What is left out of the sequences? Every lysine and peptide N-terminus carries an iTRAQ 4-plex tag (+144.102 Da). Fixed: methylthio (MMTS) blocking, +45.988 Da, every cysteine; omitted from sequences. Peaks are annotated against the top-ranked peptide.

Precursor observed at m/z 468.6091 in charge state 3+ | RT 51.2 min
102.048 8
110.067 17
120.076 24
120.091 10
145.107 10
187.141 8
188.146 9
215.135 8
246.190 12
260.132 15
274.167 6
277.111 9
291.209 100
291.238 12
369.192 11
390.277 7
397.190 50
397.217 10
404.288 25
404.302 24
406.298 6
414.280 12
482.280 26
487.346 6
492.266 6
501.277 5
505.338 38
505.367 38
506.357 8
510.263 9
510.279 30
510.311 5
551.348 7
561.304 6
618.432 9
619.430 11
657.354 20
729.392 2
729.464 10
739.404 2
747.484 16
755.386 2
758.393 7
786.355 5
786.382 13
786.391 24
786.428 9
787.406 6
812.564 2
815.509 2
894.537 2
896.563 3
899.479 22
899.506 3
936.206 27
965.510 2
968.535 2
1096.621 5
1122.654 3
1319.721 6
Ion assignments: y2+ +LK at 404.302; y3+ +T at 505.338; y4+ +L at 618.432; y5+ +E at 747.484; y6+ +F at 894.537; b1+ +D at 260.132; b2+ +H at 397.190; b3+ +L at 510.279; b4+ +F at 657.354; b5+ +E at 786.391; b6+ +L at 899.479; y5-H2O+ at 729.464; b3-H2O+ at 492.266; a3+ at 482.280; a5+ at 758.393
Best match: DHLFELTLK, 0.99
PTMs: only the fixed ones
Chemical formula: C60[13C]6H106N14[15N]2O17
Mass error: -0.7 ppm
Order taken from the database: L8-K9

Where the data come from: The sample material stems from Arabidopsis thaliana. Root membrane proteins were digested with trypsin, labelled with iTRAQ 4-plex and fractionated by SCX. LC-MS/MS ran on a Waters Q-TOF Premier (replicate 1) or an AB SCIEX TripleTOF 5600 (replicates 2 and 3). The sample: material: root; fraction: SCX fraction 48. The digest was prepared with trypsin. Data acquired on TripleTOF 5600.